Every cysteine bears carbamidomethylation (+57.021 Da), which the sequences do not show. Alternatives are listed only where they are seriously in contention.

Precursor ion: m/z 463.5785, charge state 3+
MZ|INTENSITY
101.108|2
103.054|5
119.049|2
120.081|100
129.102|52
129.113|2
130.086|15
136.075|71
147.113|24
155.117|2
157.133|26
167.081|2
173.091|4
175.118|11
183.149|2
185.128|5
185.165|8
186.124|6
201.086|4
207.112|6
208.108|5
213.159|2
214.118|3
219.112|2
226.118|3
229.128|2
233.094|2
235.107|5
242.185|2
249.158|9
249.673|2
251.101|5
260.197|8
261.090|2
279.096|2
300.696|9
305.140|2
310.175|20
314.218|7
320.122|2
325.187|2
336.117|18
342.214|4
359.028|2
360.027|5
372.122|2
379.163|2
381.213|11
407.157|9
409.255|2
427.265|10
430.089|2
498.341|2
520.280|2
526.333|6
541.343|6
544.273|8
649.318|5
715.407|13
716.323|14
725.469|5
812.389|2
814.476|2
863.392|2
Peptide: AIKNVFGDYAYK (99%)
Molecular formula: C66H97N15O18
Precursor error: +0.0 ppm
Intensity explained: 75%
Cleavages seen: 8 of 11
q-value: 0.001
Residues whose order the peaks leave open: A1-I2, K3-N4, G7-D8
Peak assignments: 147.113 -> y1 +K, 310.175 -> y2 +Y, 381.213 -> y3 +A, 544.273 -> y4 +Y, 716.323 -> y6 +GD, 863.392 -> y7 +F, 185.128 -> b2 +AI, 427.265 -> b4 +KN, 526.333 -> b5 +V, 129.102 -> y1-H2O, 130.086 -> y1-NH3, 409.255 -> b4-H2O, 157.133 -> a2, 498.341 -> a5, 186.124 -> internal NV-CO, 207.112 -> internal YA-CO, 214.118 -> internal NV, 235.107 -> internal YA, 242.185 -> internal IK, 251.101 -> internal DY-CO, 279.096 -> internal DY, 320.122 -> internal FGD, 336.117 -> internal GDY, 342.214 -> internal KNV, 407.157 -> internal GDYA, 101.108 -> imm K, 120.081 -> imm F, 136.075 -> imm Y

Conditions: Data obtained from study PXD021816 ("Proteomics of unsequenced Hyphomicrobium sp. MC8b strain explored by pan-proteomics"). The material is from Hyphomicrobium sp. MC8b. Experimental condition: strain: MC8b; material: cells; medium: mineral minimal medium; time: exponential phase; genome: PRJEB40967. Peptides were produced with trypsin as the protease. Acquisition was done on Q Exactive HF.